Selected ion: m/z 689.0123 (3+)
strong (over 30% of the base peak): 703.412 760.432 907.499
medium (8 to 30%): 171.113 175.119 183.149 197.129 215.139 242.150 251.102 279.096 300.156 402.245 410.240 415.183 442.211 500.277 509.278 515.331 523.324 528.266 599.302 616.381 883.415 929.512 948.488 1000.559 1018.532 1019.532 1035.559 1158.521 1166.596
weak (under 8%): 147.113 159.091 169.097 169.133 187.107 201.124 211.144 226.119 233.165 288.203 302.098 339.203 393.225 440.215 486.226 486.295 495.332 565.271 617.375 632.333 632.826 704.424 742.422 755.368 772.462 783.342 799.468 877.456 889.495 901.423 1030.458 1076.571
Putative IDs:
- LGEDLASNTEQFGSTLNIR, very strong
Theoretical neutral mass: 2064.0124 Da | From protein: Basement membrane-specific heparan sulfate proteoglycan core protein (PSYICH_LOCUS13547, A0A9P0D2X8) | Location: 2780-2798 | Taxon: Psylliodes chrysocephalus | Measured neutral mass: 2064.015 Da | Residues the ladder does not order: L1-G2, S7-T9
Identified fragments:
m/z 175.119: y(1)
m/z 288.203: y(2)
m/z 402.245: y(3)
m/z 515.331: y(4)
m/z 616.381: y(5)
m/z 703.412: y(6)
m/z 760.432: y(7)
m/z 907.499: y(8)
m/z 1035.559: y(9)
m/z 171.113: b(2)
m/z 300.156: b(3)
m/z 415.183: b(4)
m/z 528.266: b(5)
m/z 599.302: b(6)
m/z 901.423: b(9)
m/z 1158.521: b(11)
m/z 742.422: y(7)-H2O
m/z 889.495: y(8)-H2O
m/z 1018.532: y(9)-NH3
m/z 509.278: y(9)-H2O(2+)
m/z 883.415: b(9)-H2O
m/z 197.129: internal TL-H2O
m/z 215.139: internal TL
m/z 302.098: internal GED
m/z 1019.532: y(9)-NH3+i

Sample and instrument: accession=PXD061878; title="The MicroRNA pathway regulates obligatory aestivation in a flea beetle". Material from Psylliodes chrysocephalus was analysed. The sample: material: whole body, adult females (pool of 4). The sample was digested using trypsin. Instrument: Q Exactive (fragmentation by HCD).